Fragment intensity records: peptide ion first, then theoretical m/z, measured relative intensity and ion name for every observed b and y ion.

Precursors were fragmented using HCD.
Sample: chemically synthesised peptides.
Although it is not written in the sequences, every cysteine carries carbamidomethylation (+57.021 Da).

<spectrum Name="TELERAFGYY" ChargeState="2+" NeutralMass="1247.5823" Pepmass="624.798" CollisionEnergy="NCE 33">
<mz_values>182.081 231.098 344.182 345.145 629.325 700.362 776.373 847.431 904.452 905.415 1018.499 1067.516 1147.542</mz_values>
<intensity_values>58 51 3 13 12 10 14 25 71 49 100 35 6</intensity_values>
<assignment>"y1" "b2" "b3" "y2" "b5" "b6" "y6" "b7" "b8" "y7" "y8" "b9" "y9"</assignment>
</spectrum>

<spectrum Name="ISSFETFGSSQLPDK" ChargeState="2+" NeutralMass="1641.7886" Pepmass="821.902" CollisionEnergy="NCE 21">
<mz_values>147.113 201.123 262.140 288.155 359.193 435.224 472.277 564.266 600.335 604.793 665.314 678.328 687.367 721.844 765.360 774.399 812.383 831.421 869.404 956.436 978.489 1079.537 1171.527 1208.579 1284.611 1355.648 1442.680 1496.690 1529.712</mz_values>
<intensity_values>4 8 3 3 100 4 16 13 5 1 8 5 12 14 7 15 15 58 4 2 31 36 9 17 31 6 6 1 3</intensity_values>
<assignment>"y1" "b2" "y2" "b3" "y3" "b4" "y4" "b5" "y5" "y11²⁺" "b6" "y12²⁺" "y6" "y13²⁺" "y14²⁺" "y7" "b7" "y8" "b8" "b9" "y9" "y10" "b11" "y11" "b12" "y12" "y13" "b14" "y14"</assignment>
</spectrum>

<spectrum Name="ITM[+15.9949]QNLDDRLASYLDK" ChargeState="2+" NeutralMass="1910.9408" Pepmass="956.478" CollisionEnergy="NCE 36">
<mz_values>147.113 215.139 262.140 375.224 538.287 604.276 625.319 696.356 717.360 775.894 849.412 965.541 1080.568 1103.515 1195.595 1287.636 1308.679 1374.668 1422.722 1550.781</mz_values>
<intensity_values>45 22 100 44 20 5 25 10 5 5 5 26 28 4 35 6 12 6 18 6</intensity_values>
<assignment>"y1" "b2" "y2" "y3" "y4" "b5" "y5" "y6" "b6" "y13²⁺" "y14²⁺" "y8" "y9" "b9" "y10" "b11" "y11" "b12" "y12" "y13"</assignment>
</spectrum>

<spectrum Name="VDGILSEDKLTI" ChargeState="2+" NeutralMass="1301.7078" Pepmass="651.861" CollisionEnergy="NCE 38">
<mz_values>132.102 215.103 233.150 272.124 385.208 474.329 498.292 589.356 718.398 805.430 918.514 1070.573</mz_values>
<intensity_values>12 47 13 100 9 7 1 5 2 6 4 2</intensity_values>
<assignment>"y1" "b2" "y2" "b3" "b4" "y4" "b5" "y5" "y6" "y7" "y8" "b10"</assignment>
</spectrum>

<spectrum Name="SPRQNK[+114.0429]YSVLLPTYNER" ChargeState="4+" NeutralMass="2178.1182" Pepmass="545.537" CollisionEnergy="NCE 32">
<mz_values>175.119 185.092 291.138 304.162 341.193 390.188 413.220 418.204 446.730 469.252 494.752 538.268 581.268 583.295 587.802 644.344 682.315 700.886 779.368 825.433 892.452 988.496 1075.528 1174.596 1287.680</mz_values>
<intensity_values>11 2 1 4 5 59 7 15 1 4 7 12 45 16 26 24 54 5 100 9 3 9 4 5 2</intensity_values>
<assignment>"y1" "b2" "y4²⁺" "y2" "b3" "y6²⁺" "b6²⁺" "y3" "y7²⁺" "b4" "b7²⁺" "b8²⁺" "y4" "b5" "b9²⁺" "b10²⁺" "y5" "b11²⁺" "y6" "b6" "y7" "b7" "b8" "b9" "b10"</assignment>
</spectrum>

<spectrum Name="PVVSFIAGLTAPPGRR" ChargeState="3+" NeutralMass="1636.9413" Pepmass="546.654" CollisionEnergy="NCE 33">
<mz_values>175.119 197.128 291.677 296.197 377.720 383.229 462.772 485.294 498.291 530.297 554.833 582.347 628.367 653.384 671.883 721.417 754.432 770.952 771.440 924.537 995.574</mz_values>
<intensity_values>7 35 3 7 1 2 4 2 9 1 11 7 13 2 56 100 3 26 24 2 2</intensity_values>
<assignment>"y1" "b2" "y5²⁺" "b3" "y7²⁺" "b4" "y9²⁺" "y4" "y10²⁺" "b5" "y11²⁺" "y5" "y12²⁺" "y6" "y13²⁺" "y14²⁺" "y7" "y15²⁺" "b8" "y9" "y10"</assignment>
</spectrum>

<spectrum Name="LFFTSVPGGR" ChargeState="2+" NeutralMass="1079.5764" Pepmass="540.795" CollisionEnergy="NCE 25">
<mz_values>175.119 261.160 289.162 386.215 408.228 410.719 484.253 485.283 509.276 572.315 596.308 673.363 695.376 820.431 967.500</mz_values>
<intensity_values>1 61 1 59 11 12 3 16 6 42 2 54 2 100 7</intensity_values>
<assignment>"y1" "b2" "y3" "y4" "b3" "y8²⁺" "y9²⁺" "y5" "b4" "y6" "b5" "y7" "b6" "y8" "y9"</assignment>
</spectrum>

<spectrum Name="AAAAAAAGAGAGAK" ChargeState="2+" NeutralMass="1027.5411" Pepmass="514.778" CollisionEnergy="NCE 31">
<mz_values>143.081 147.113 214.119 218.150 275.171 285.156 337.185 346.208 356.193 403.230 408.222 427.230 474.267 498.267 531.289 602.326 673.363 744.400 815.437 886.474</mz_values>
<intensity_values>57 22 100 5 15 72 3 5 50 18 3 31 12 10 73 79 99 94 46 23</intensity_values>
<assignment>"b2" "y1" "b3" "y2" "y3" "b4" "y9²⁺" "y4" "b5" "y5" "y11²⁺" "b6" "y6" "b7" "y7" "y8" "y9" "y10" "y11" "y12"</assignment>
</spectrum>

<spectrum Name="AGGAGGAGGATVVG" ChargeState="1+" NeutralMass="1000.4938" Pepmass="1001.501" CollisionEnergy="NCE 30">
<mz_values>186.087 257.124 314.146 371.167 442.204 499.226 556.247 560.304 627.284 728.332 827.401 926.469</mz_values>
<intensity_values>16 20 41 86 70 39 55 11 100 75 57 41</intensity_values>
<assignment>"b3" "b4" "b5" "b6" "b7" "b8" "b9" "y7" "b10" "b11" "b12" "b13"</assignment>
</spectrum>

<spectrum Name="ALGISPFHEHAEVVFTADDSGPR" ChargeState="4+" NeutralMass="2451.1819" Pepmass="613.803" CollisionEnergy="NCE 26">
<mz_values>175.119 185.128 242.150 266.130 272.172 323.643 329.193 355.234 359.162 409.686 416.225 442.266 483.220 531.252 579.298 645.317 646.279 682.328 694.852 717.316 744.386 756.694 817.920 818.364 868.444 903.962 961.476 965.432 1005.969 1064.501 1134.538 1363.649 1487.764</mz_values>
<intensity_values>3 33 10 2 5 5 29 6 9 7 53 4 7 46 2 31 93 7 88 58 100 11 37 27 18 3 5 22 3 3 3 3 3</intensity_values>
<assignment>"y1" "b2" "b3" "y5²⁺" "y2" "y6²⁺" "y3" "b4" "y7²⁺" "y8²⁺" "y4" "b5" "y9²⁺" "y5" "b16³⁺" "b12²⁺" "y6" "y13²⁺" "b13²⁺" "y7" "b14²⁺" "y21³⁺" "b15²⁺" "y8" "b16²⁺" "b17²⁺" "b18²⁺" "y9" "y18²⁺" "y10" "y21²⁺" "y13" "b14"</assignment>
</spectrum>